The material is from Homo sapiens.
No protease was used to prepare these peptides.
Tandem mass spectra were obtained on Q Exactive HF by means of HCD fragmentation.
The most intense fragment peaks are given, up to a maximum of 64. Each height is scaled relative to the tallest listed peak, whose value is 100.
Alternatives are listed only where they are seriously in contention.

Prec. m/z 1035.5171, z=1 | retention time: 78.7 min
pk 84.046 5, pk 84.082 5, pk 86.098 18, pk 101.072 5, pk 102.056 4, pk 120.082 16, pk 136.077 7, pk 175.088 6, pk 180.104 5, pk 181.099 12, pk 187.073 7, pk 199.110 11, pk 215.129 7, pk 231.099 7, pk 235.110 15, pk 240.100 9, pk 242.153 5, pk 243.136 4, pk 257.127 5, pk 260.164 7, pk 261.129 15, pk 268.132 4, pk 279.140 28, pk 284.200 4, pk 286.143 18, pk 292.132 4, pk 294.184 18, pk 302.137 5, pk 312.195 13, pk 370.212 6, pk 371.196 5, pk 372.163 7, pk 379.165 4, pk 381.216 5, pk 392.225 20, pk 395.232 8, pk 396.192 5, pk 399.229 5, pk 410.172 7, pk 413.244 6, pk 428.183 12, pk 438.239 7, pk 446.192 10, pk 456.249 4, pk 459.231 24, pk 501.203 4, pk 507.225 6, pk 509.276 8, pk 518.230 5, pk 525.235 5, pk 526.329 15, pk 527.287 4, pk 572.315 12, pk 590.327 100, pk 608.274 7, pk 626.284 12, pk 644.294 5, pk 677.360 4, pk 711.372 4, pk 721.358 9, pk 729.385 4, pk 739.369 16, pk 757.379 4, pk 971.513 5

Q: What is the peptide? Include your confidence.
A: TEAGSPTIM[Oxidation]L - 99%

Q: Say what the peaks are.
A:
y5	590.327
y2	279.140
internal PTIM[Oxidation]	459.231
y3	392.225
internal SPT	286.143
immonium L/I	86.098
internal PTI-H2O	294.184
b8-H2O	739.369
y5-CH4SO	526.329
y2-H2O	261.129
internal PTI	312.195
y5-H2O	572.315
internal PT-H2O	181.099
b5-H2O	428.183
b7-H2O	626.284
internal PT	199.110
b5	446.192
b2	231.099
b7	644.294
internal SPTI	399.229
b6-H2O	525.235
precursor-CH4SO	971.513
immonium E-H2O	84.046
b3	302.137
b8	757.379
y6	677.360
internal SPT-H2O	268.132
immonium E	102.056
a8	729.385